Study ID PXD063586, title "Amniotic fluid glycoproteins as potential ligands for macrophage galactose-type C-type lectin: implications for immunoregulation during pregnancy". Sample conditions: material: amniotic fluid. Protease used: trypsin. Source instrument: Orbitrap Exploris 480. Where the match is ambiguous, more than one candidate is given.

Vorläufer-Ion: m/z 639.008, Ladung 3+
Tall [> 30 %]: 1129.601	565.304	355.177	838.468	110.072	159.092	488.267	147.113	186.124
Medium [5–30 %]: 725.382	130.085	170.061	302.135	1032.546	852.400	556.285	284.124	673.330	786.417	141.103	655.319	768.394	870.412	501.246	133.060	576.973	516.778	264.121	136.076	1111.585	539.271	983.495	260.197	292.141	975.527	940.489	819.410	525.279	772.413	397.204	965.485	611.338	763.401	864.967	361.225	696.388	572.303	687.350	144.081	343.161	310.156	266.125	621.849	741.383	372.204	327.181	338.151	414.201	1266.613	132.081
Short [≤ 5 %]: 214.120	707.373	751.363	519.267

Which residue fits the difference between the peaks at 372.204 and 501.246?
With a residue mass of 129.043, glutamate (E) matches the gap of 129.042.

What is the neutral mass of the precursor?
The value is 1914.002 Da, the product of (m/z − 1.00728) and 3.

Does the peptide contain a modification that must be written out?
Yes. Mods: carbamidomethylation on K2.

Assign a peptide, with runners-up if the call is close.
{"WK[Carbamidomethyl]EATIPGHLNSYTIK": "fairly confident", "[Carbamidomethyl]-WKEATIPGHLNSYTIK": "doubtful"}

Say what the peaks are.
110.072 -> imm H, 130.085 -> y1-NH3, 136.076 -> imm Y, 147.113 -> y1, 159.092 -> imm W, 260.197 -> y2, 284.124 -> int(EAT-H2O), 292.141 -> int(PGH), 302.135 -> int(EAT), 355.177 -> b2-NH3, 372.204 -> b2, 488.267 -> y8(2+), 501.246 -> b3, 516.778 -> y9(2+), 519.267 -> int(PGHLN), 565.304 -> y10(2+), 611.338 -> y5, 621.849 -> y11(2+), 655.319 -> b5-H2O, 673.330 -> b5, 687.350 -> b12-H2O(2+), 707.373 -> y6-H2O, 725.382 -> y6, 763.401 -> y14-H2O(2+), 772.413 -> y14(2+), 786.417 -> b6, 819.410 -> b14-H2O(2+), 838.468 -> y7, 864.967 -> y15(2+), 940.489 -> b8, 975.527 -> y8, 1032.546 -> y9, 1111.585 -> y10-H2O, 1129.601 -> y10

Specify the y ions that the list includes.
y1, y2, y5, y6, y7, y8, y9, y10, y11, y14 and y15.

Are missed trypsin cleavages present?
None were missed.

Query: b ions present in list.
b2, b3, b5, b6 and b8.

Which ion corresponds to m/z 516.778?
The ion at m/z 516.778 is y9(2+), corresponding to the last 9 residues (GHLNSYTIK), charge 2+.